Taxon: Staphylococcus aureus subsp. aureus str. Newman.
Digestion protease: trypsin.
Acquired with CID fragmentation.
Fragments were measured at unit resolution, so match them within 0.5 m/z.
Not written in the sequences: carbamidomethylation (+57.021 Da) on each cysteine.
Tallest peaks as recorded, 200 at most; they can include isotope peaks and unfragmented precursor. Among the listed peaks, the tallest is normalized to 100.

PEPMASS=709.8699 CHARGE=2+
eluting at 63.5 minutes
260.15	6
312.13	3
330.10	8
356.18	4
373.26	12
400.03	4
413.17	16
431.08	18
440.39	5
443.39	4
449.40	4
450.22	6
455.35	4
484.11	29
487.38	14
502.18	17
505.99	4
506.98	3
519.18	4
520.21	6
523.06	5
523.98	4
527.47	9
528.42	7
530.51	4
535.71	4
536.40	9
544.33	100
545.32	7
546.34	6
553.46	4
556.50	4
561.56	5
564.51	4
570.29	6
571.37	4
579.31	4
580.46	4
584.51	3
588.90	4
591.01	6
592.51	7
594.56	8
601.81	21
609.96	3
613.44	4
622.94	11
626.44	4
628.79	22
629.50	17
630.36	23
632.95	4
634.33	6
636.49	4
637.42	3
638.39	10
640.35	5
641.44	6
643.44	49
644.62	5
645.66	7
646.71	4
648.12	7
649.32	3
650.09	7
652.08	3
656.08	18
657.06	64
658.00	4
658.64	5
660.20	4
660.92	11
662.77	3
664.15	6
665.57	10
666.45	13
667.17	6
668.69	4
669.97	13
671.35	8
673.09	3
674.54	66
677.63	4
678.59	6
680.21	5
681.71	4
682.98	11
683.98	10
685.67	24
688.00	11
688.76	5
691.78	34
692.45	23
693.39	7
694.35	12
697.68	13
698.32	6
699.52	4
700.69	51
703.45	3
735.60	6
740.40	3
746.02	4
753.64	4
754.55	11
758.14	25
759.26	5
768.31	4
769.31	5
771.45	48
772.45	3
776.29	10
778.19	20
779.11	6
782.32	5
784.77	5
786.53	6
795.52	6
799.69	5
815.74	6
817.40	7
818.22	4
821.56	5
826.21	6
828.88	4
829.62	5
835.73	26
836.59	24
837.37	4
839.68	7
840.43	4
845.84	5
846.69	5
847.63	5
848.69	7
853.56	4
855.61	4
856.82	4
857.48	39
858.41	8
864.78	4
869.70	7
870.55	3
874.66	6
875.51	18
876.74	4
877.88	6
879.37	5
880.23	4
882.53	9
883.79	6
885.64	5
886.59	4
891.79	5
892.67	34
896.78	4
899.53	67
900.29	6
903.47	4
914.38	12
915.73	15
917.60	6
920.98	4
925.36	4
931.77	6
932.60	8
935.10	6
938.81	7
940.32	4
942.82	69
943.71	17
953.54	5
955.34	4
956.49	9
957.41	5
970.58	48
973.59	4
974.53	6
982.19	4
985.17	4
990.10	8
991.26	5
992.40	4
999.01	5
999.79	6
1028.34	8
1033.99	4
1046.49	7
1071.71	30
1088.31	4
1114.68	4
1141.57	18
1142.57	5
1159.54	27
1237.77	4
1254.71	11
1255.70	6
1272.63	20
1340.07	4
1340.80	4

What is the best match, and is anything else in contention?
ESMTAQQVGNIIK (confidence 0.99)

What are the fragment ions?
m/z 260.15: y2 +IK
m/z 373.26: y3 +I
m/z 487.38: y4 +N
m/z 544.33: y5 +G
m/z 643.44: y6 +V
m/z 771.45: y7 +Q
m/z 899.53: y8 +Q
m/z 970.58: y9 +A
m/z 1071.71: y10 +T
m/z 536.40: y10²⁺
m/z 601.81: y11²⁺ +M
m/z 520.21: b5
m/z 776.29: b7 +QQ
m/z 875.51: b8 +V
m/z 1046.49: b10 +GN
m/z 1159.54: b11 +I
m/z 1272.63: b12 +I
m/z 882.53: y8-NH3
m/z 330.10: b3-H2O
m/z 431.08: b4-H2O
m/z 502.18: b5-H2O
m/z 857.48: b8-H2O
m/z 914.38: b9-H2O
m/z 1141.57: b11-H2O
m/z 1254.71: b12-H2O
m/z 700.69: p-H2O²⁺
m/z 545.32: y5+i
m/z 644.62: y6+i
m/z 772.45: y7+i

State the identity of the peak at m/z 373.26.
The ion at m/z 373.26 is y3, corresponding to the last 3 residues (IIK), charge 1+.